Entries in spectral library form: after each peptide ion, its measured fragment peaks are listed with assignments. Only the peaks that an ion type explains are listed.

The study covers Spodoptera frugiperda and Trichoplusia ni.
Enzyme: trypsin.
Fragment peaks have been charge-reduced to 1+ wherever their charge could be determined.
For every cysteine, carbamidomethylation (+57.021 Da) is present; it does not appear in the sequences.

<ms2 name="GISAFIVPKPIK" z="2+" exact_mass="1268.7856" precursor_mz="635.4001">
<mz>120.08 129.10 143.12 147.11 171.11 185.16 213.16 226.15 233.17 240.13 258.14 261.16 306.14 311.17 357.25 582.40 681.46 794.56 941.62 1099.69</mz>
<intensity>295 88 428 114 290 426 153 154 134 135 127 129 108 324 359 999 602 475 756 390</intensity>
<ion>"imm(F)" "y1-H2O" "a2" "y1" "b2" "IV-CO internal" "IV internal" "PK internal" "FI-CO internal" "b3-H2O" "b3" "FI internal" "SAF internal" "b4-H2O" "y3" "y5" "y6" "y7" "y8" "y10"</ion>
</ms2>
Confidence in the match: 99%

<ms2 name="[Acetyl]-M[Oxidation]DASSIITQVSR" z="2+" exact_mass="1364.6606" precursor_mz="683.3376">
<mz>175.12 190.05 262.15 305.08 361.22 376.12 463.15 489.28 532.17 590.33 645.25 703.41 816.50 903.53 990.56 1061.60 1176.62</mz>
<intensity>152 651 140 714 94 500 131 150 82 452 88 755 289 652 999 170 709</intensity>
<ion>"y1" "b1" "y2" "b2" "y3" "b3" "b4" "y4" "b5-H2O" "y5" "b6-H2O" "y6" "y7" "y8" "y9" "y10" "y11"</ion>
</ms2>
Confidence in the match: 99%

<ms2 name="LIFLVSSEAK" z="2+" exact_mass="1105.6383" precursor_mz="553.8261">
<mz>120.08 129.10 130.09 147.11 199.18 201.12 218.15 227.18 233.16 261.16 374.24 521.26 620.33 733.41 880.48</mz>
<intensity>478 256 127 254 999 109 182 432 269 247 105 285 376 192 412</intensity>
<ion>"imm(F)" "y1-H2O" "y1-NH3" "y1" "a2" "y2-NH3" "y2" "b2" "IF-CO internal" "IF internal" "b3" "y5" "y6" "y7" "y8"</ion>
</ms2>
Confidence in the match: 99%

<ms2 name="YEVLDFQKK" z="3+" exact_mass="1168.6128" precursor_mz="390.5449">
<mz>120.08 129.10 130.09 136.08 147.11 265.12 275.21 293.11 385.26 386.24 392.18 403.27 550.34 665.36 778.45</mz>
<intensity>183 162 66 999 35 222 87 121 25 64 22 59 156 318 304</intensity>
<ion>"imm(F)" "y1-H2O" "y1-NH3" "imm(Y)" "y1" "a2" "y2" "b2" "y3-H2O" "y3-NH3" "b3" "y3" "y4" "y5" "y6"</ion>
</ms2>
Confidence in the match: 99%

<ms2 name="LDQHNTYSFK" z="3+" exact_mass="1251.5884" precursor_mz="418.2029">
<mz>120.08 129.10 130.09 136.08 147.11 201.12 294.18 381.15 381.21 440.21 544.28 570.26 645.33 759.37 896.43 1006.47</mz>
<intensity>771 545 473 498 942 130 663 381 596 137 248 291 323 999 958 907</intensity>
<ion>"imm(F)" "y1-H2O" "y1-NH3" "imm(Y)" "y1" "a2" "y2" "DQH internal" "y3" "y7-NH3++" "y4" "y9++" "y5" "y6" "y7" "y8-H2O"</ion>
</ms2>
Confidence in the match: 99%

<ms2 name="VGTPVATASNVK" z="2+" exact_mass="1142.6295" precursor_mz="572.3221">
<mz>129.10 130.09 147.11 157.10 159.08 169.13 197.13 258.15 268.17 447.26 513.78 518.29 619.34 690.38 789.45 886.50 969.54 1044.56</mz>
<intensity>30 22 30 65 20 207 115 54 26 28 49 59 200 625 272 999 299 54</intensity>
<ion>"a2" "y1-NH3" "y1" "b2" "GT internal" "PV-CO internal" "PV internal" "b3" "PVA internal" "y4" "y11-H2O++" "y5" "y6" "y7" "y8" "y9" "y10-H2O" "y11"</ion>
</ms2>
Confidence in the match: 99%